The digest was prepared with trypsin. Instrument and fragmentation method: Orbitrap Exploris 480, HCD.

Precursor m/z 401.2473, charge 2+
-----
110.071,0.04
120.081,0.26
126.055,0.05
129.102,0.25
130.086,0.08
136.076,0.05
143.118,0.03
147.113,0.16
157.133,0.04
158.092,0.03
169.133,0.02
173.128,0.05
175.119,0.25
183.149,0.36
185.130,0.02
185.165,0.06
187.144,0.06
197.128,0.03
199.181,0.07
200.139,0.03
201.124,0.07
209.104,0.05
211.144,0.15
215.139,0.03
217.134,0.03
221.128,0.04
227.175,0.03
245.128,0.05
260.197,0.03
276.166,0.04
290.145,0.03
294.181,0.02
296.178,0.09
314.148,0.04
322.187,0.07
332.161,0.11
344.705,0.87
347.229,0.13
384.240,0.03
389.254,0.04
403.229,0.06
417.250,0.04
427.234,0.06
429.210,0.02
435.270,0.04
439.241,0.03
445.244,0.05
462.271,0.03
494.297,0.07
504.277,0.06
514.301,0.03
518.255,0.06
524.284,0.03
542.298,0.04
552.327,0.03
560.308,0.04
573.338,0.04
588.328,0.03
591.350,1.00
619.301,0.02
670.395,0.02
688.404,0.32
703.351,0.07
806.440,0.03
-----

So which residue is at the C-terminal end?
Lysine [K].

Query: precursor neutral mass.
Subtract 1.00728 from the m/z and multiply the result by 2: 800.480 Da.

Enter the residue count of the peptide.
7 amino acid residues.

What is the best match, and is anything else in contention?
LPPFSLK 99%

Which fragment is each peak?
* 591.350 = y5+
* 344.705 = y6++
* 183.149 = a2+
* 688.404 = y6+
* 120.081 = Imm-F
* 129.102 = y1-H2O+
* 147.113 = y1+
* 211.144 = b2+
* 347.229 = y3+
* 332.161 = int. PFS
* 296.178 = y5++
* 130.086 = y1-NH3+
* 201.124 = int. SL
* 494.297 = y4+
* 245.128 = int. PF
* 173.128 = int. SL-CO
* 445.244 = int. PFSL
* 573.338 = y5-H2O+
* 542.298 = b5+
* 314.148 = int. PFS-H2O
* 514.301 = a5+
* 260.197 = y2+
* 217.134 = int. PF-CO
* 524.284 = b5-H2O+
* 429.210 = int. PPFS
* 670.395 = y6-H2O+

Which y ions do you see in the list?
y1, y2, y3, y4, y5 and y6.

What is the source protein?
Putative glycosyltransferase EpsJ (epsJ_3, A0A6N2X0S7, Bacteroides intestinalis), residues 133 to 139; it is shared, with other genes numbering 5.